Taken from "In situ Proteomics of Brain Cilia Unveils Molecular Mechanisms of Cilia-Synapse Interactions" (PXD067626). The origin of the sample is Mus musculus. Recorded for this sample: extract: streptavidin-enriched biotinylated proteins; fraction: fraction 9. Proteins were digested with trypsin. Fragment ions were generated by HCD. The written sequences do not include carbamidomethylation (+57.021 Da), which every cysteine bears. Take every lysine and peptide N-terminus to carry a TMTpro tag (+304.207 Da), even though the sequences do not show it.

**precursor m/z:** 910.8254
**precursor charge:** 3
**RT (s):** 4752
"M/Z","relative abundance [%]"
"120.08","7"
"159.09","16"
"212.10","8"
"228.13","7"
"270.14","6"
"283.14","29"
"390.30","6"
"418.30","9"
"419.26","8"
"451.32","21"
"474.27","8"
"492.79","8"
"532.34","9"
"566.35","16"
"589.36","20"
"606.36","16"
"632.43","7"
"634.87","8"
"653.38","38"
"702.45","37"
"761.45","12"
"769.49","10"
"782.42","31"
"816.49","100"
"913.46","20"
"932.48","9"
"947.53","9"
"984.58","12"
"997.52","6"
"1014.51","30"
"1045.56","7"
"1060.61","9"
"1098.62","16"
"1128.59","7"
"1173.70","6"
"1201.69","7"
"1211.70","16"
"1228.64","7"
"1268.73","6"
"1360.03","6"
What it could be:
  NLGINPANIGFSTLTMESDK [99%]
Mods: only the fixed ones; Matched intensity: 72%; Bond coverage: 16 of 19; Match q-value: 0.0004; Precursor neutral mass: 2729.454 Da; Order taken from the database: P6-A7, F11-S12, T13-L14
Fragment ions: 451.32 y1+, 566.35 y2+, 653.38 y3+, 782.42 y4+, 913.46 y5+, 1014.51 y6+, 1228.64 y8+, 419.26 b1+, 532.34 b2+, 589.36 b3+, 702.45 b4+, 816.49 b5+, 984.58 b7+, 1098.62 b8+, 1211.70 b9+, 1268.73 b10+, 212.10 int. NP, 228.13 int. IN, 283.14 int. NPA, 120.08 imm F